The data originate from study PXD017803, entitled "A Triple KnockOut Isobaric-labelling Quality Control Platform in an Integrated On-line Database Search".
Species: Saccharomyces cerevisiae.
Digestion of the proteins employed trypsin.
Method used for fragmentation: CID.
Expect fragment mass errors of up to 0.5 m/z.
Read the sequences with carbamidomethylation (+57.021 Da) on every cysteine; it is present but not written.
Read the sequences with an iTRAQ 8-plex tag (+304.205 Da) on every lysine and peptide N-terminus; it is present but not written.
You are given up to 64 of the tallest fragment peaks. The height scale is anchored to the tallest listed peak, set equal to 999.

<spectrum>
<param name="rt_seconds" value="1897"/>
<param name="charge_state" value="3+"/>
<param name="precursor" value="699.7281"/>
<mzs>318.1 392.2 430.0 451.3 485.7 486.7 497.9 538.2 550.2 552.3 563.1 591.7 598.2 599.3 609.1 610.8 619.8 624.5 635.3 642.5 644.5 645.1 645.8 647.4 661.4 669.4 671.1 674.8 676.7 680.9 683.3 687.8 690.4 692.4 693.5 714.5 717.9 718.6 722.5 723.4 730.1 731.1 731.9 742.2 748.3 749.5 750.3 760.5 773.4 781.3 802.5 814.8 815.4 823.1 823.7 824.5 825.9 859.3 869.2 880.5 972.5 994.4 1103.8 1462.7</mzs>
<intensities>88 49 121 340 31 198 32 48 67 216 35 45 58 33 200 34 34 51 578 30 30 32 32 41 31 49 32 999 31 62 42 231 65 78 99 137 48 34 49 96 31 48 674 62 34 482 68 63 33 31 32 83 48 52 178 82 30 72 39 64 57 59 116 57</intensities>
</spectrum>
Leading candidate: SPTGIVLMNMGGPSK 99%
Modifications: only the fixed ones; Chemical formula: C77[13C]14H157N23[15N]2O26S2; Calculated mass: 2096.1583 Da; Matched intensity: 69%; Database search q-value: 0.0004; Source protein: Ferrochelatase, mitochondrial (HEM15, P16622); Position in protein: 37-51; Taxon: Saccharomyces cerevisiae; Measured neutral mass: 2096.162 Da; Order not fixed by the main ion series: P2-G4, P13-S14
Ions assigned: y1 451.3; y3 635.3; y3 2+ 318.1; y4 692.4; y5 749.5; y6 880.5; y7 994.4; y7 2+ 497.9; y9 2+ 619.8; y10 2+ 669.4; b1 392.2; b4 647.4; b5 760.5; b7 972.5; b7 2+ 486.7; b8 1103.8; b8 2+ 552.3; b9 2+ 609.1; b10 2+ 674.8; b12 1462.7; b12 2+ 731.9; b14 2+ 823.7; b14-H2O 2+ 814.8; y5 iso1 750.3